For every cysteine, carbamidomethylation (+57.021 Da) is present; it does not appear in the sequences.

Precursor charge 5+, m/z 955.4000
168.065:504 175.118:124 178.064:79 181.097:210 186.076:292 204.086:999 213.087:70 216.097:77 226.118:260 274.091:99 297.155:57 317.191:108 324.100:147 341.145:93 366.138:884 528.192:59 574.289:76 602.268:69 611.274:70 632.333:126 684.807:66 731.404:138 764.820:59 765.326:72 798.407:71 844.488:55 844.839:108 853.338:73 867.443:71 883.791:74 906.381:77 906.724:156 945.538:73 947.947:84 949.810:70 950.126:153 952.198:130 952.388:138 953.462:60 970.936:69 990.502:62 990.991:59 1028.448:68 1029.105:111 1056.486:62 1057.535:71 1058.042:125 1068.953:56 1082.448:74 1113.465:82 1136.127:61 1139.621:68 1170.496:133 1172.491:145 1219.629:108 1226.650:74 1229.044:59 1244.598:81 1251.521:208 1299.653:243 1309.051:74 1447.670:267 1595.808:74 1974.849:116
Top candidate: YCPAHHSPLSAFCCPDQQCICQDCCQEHSGHTIVSLDAAR
Estimated probability: 90%
Modified residues: only the fixed ones | Elemental formula: C194H294N62O66S7 | Intensity explained: 24% | Bonds covered: 19 of 39 | Measured neutral mass: 4771.964 Da
Ions assigned: 324.10: b2 | 1172.49: y20²⁺ | 731.40: y7 | 632.33: y6 | 175.12: y1 | 1029.11: y26³⁺ | 317.19: y3 | 844.84: b14²⁺ | 341.15: int(PDQ) | 1309.05: y22²⁺ | 1082.45: y27³⁺ | 1226.65: y12 | 945.54: y9 | 853.34: b7 | 765.33: b13²⁺ M+1 | 611.27: b11²⁺ | 602.27: b11-H2O²⁺ | 970.94: y17²⁺ | 1028.45: y18²⁺ | 1139.62: y11 | 684.81: b12²⁺ | 764.82: b13²⁺ | 1229.04: y21²⁺ | 844.49: y8

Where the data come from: Digestion protease: trypsin. Fragmentation technique: HCD.